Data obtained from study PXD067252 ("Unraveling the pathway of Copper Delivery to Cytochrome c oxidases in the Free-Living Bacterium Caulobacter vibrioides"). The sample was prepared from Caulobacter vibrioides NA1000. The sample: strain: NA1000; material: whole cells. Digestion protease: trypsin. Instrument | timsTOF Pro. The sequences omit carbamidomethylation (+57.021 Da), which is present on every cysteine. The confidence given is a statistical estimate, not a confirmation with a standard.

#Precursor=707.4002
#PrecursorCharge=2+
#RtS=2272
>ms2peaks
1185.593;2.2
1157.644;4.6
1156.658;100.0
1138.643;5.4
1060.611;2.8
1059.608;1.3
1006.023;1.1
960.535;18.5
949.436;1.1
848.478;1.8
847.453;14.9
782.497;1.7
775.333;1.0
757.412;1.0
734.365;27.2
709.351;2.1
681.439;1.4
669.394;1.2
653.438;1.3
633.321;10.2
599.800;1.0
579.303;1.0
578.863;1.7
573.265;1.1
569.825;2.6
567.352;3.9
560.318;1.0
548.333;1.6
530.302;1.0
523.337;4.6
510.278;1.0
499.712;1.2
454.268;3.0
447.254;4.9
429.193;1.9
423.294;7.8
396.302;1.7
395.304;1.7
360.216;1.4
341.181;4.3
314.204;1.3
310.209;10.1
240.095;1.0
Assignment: SGIPVLITGESGVGK (99%)
PTMs: none
Elemental formula: C62H108N16O21
Precursor error: -1.2 ppm
Bonds covered: 7 of 14
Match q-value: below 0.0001
Protein match: DNA-binding transcriptional regulator NtrC (tacA, A0A0H3CC96)
Location: 164-178
Taxon: Caulobacter vibrioides
Measured neutral mass: 1412.786 Da
Peak identities:
- 1156.658: y_12
- 734.365: y_8
- 960.535: y_10
- 847.453: y_9
- 633.321: y_7
- 423.294: int(IPVL)
- 1138.643: y_12-H2O
- 447.254: y_5
- 567.352: b_6
- 454.268: b_5
- 569.825: y_12-H2O^2
- 1059.608: y_11
- 530.302: y_11^2